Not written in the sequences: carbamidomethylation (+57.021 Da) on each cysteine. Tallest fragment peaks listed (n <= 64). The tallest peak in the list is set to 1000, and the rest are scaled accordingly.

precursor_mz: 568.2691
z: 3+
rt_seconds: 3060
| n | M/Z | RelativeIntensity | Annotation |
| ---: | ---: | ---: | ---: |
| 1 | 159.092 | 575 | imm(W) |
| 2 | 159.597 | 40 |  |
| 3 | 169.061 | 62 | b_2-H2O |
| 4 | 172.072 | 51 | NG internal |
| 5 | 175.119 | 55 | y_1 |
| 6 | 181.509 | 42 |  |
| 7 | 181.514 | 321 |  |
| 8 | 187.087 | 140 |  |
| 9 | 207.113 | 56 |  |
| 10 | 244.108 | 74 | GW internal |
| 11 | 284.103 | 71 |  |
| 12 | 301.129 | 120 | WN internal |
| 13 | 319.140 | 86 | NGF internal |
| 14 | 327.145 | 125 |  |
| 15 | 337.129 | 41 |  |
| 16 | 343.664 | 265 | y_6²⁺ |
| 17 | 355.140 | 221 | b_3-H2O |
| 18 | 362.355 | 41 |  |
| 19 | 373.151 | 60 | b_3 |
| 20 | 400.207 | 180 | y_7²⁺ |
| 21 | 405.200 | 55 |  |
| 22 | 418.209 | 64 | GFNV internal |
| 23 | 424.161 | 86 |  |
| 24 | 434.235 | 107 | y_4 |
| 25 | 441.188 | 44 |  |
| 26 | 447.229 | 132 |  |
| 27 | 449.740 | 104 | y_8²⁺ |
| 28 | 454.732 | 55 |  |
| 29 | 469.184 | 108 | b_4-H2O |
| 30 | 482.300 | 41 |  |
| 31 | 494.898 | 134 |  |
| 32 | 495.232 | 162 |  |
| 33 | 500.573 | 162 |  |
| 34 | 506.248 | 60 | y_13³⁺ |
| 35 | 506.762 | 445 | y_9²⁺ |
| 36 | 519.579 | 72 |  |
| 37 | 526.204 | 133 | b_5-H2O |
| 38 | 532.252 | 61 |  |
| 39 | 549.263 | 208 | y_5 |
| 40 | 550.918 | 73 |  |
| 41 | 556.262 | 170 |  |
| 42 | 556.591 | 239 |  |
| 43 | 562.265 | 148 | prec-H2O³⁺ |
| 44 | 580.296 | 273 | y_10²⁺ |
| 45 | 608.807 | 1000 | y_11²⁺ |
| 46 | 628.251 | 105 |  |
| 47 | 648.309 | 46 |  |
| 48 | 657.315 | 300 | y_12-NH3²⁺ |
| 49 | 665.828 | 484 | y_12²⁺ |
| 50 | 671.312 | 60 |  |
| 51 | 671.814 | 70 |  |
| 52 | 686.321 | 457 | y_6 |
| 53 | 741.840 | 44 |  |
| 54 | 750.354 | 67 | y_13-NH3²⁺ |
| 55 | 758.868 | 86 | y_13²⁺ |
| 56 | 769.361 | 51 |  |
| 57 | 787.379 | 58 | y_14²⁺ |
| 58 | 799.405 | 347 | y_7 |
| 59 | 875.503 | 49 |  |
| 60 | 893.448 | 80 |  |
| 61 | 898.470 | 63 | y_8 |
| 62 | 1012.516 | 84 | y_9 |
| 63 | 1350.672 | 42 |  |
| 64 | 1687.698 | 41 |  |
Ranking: {"EGWNGFNVIHDTASR": "firm"}
Monoisotopic mass: 1701.7859 Da
Mass error: -0.3 ppm
Share of listed intensity explained: 68%
Precursor neutral mass: 1701.785 Da
Residues whose order the peaks leave open: T12-S14

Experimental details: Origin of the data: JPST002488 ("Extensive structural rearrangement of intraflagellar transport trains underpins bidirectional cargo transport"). The material is from Chlamydomonas reinhardtii. The sample: strain: CC-4422 (dhc1b-3, mt+); genotype: dhc1b-3 temperature-sensitive dynein-2 heavy chain mutant; material: cilia; treatment: 34 °C for 10 hours, in situ DSSO cross-linking; medium: Tris-acetate-phosphate (TAP); extract: DSSO cross-linked peptides, size exclusion chromatography fraction; fraction: SEC B12. The digestion used trypsin. What were the spectra measured on? Orbitrap Eclipse.